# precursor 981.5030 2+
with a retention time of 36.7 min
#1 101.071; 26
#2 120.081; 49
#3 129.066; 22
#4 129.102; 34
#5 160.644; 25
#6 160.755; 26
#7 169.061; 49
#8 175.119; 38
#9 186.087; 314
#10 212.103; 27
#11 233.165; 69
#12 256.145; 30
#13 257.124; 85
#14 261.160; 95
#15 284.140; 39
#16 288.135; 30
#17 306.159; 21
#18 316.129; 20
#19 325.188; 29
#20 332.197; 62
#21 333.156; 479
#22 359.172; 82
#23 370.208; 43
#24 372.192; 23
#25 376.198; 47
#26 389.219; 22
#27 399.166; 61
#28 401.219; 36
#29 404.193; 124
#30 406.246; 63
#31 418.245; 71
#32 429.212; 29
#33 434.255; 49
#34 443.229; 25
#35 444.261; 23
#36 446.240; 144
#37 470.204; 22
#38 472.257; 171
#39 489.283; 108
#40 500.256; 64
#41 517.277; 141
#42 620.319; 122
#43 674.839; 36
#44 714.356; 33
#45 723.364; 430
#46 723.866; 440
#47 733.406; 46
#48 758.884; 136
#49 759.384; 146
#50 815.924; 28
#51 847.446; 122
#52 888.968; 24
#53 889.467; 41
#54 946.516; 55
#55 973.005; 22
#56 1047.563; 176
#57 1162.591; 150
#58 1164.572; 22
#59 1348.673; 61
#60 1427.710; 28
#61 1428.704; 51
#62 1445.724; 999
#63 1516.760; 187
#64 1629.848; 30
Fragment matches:
y1: 175.119
y2: 306.159
y3: 434.255
y5: 620.319
y6: 733.406
y7: 847.446
y8: 946.516
y9: 1047.563
y10: 1162.591
y11: 1348.673
y11²⁺: 674.839
y12: 1445.724
y12²⁺: 723.364
y13: 1516.760
y13²⁺: 758.884
y14: 1629.848
y15²⁺: 888.968
b2: 186.087
b3: 333.156
b4: 446.240
b5: 517.277
y12-H2O: 1427.710
y12-NH3: 1428.704
y12-H2O²⁺: 714.356
b2-NH3: 169.061
b3-NH3: 316.129
b4-NH3: 429.212
b5-NH3: 500.256
a4: 418.245
a5: 489.283
FL-CO internal: 233.165
PW-CO internal: 256.145
FL internal: 261.160
PW internal: 284.140
FLA internal: 332.197
QFL internal: 389.219
PWD internal: 399.166
APWD internal: 470.204
imm. Q: 101.071
imm. F: 120.081
y12²⁺ iso1: 723.866
y13²⁺ iso1: 759.384
y15²⁺ iso1: 889.467
Assignment: GQFLAPWDTVNIGEKMR
Match confidence: confident
Not ruled out: none found
Elemental formula: C88H136N24O25S
Calculated mass: 1960.9829 Da
Precursor error: +4.3 ppm
Intensity explained: 84%
Backbone bonds with an ion: 14 of 16
Source protein: 3-deoxy-8-phosphooctulonate synthase (Amuc_0676, B2UPX8)
Organism: Akkermansia muciniphila
Measured neutral mass: 1960.991 Da
Residues the ladder does not order: G1-Q2, G13-E14

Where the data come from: Origin (species): Akkermansia muciniphila ATCC BAA-835. Sample conditions: strain: MucT (ATCC BAA-835); material: cells; medium: basal medium; treatment: vehicle control; time: 21 h. The protease used was trypsin. These are HCD spectra acquired on Orbitrap Exploris 480.